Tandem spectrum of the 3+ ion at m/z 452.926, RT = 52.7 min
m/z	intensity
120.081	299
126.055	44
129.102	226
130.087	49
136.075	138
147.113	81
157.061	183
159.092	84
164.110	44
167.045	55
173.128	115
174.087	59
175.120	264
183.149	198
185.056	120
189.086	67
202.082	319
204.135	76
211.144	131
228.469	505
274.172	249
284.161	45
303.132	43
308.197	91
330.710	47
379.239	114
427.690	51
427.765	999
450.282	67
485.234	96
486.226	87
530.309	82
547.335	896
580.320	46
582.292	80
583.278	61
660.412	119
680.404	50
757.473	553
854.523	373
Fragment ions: 120.081 -> imm(F); 174.087 -> a2; 175.120 -> y1; 183.149 -> internal-LP-CO; 185.056 -> b2-NH3; 189.086 -> internal-TS; 202.082 -> b2; 211.144 -> internal-LP; 274.172 -> y4++; 303.132 -> b3; 308.197 -> internal-LPP; 330.710 -> y5++; 379.239 -> y6++; 427.765 -> y7++; 450.282 -> y3; 485.234 -> b5-H2O; 530.309 -> y4-NH3; 547.335 -> y4; 582.292 -> b6-H2O; 583.278 -> b6-NH3; 660.412 -> y5; 757.473 -> y6; 854.523 -> y7
Peptide call: SNTSLPPLPFKR
Match probability: 0.99
Mods: none; Molecular formula: C62H101N17O17; Explained intensity: 74%; Bond coverage: 8 of 11; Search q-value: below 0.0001; Protein: Proliferation marker protein Ki-67 (MKI67, P46013); Protein positions: 2987-2998; Organism: Homo sapiens; Neutral mass: 1355.756 Da; Stretches of unproven order: S1-N2, S4-L5, F10-K11

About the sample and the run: Source organism: Homo sapiens. The sample: strain: HEK-293T; material: nuclear extract; extract: mNeonGreen-Trap immunoprecipitation. Digestion of the proteins employed trypsin. MS instrument: Orbitrap Exploris 480 | fragmentation: HCD.